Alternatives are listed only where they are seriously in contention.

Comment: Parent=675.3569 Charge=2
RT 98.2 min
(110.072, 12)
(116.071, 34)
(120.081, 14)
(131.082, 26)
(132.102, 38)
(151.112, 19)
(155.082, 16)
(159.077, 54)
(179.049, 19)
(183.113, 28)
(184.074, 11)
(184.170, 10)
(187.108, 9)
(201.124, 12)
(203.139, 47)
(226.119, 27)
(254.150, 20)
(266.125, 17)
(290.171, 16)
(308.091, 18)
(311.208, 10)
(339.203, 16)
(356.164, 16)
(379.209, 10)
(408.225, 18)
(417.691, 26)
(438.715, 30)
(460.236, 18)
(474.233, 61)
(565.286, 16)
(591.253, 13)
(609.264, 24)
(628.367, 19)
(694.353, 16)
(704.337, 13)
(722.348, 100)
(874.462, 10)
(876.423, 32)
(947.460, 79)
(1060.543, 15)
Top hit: AGHLDDLPGALSAL
Confidence: high
Other possibilities: nothing close
PTMs: none
Calculated mass: 1348.6987 Da
Mass error: +0.4 ppm
Backbone bonds with an ion: 9 of 13
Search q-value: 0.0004
Fragment assignments: y1+ at 132.102, y2+ at 203.139, y3+ at 290.171, y7+ at 628.367, b3+ at 266.125, b4+ at 379.209, b6+ at 609.264, b7+ at 722.348, b9+ at 876.423, b9++ at 438.715, b10+ at 947.460, b10++ at 474.233, b11+ at 1060.543, b6-H2O+ at 591.253, b7-H2O+ at 704.337, b12-H2O++ at 565.286, a7+ at 694.353, internal-SA-CO at 131.082, internal-PG at 155.082, internal-SA at 159.077, internal-LS-H2O at 183.113, internal-LS at 201.124, internal-PGA at 226.119, internal-LPGA at 339.203, immonium H at 110.072

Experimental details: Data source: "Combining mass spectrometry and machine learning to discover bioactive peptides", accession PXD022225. The sample originates from Mus musculus. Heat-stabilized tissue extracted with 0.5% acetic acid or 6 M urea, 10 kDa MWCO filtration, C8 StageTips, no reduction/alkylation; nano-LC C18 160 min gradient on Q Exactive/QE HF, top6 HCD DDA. No protease digestion was performed before the peptides were measured. The fragmentation method was HCD.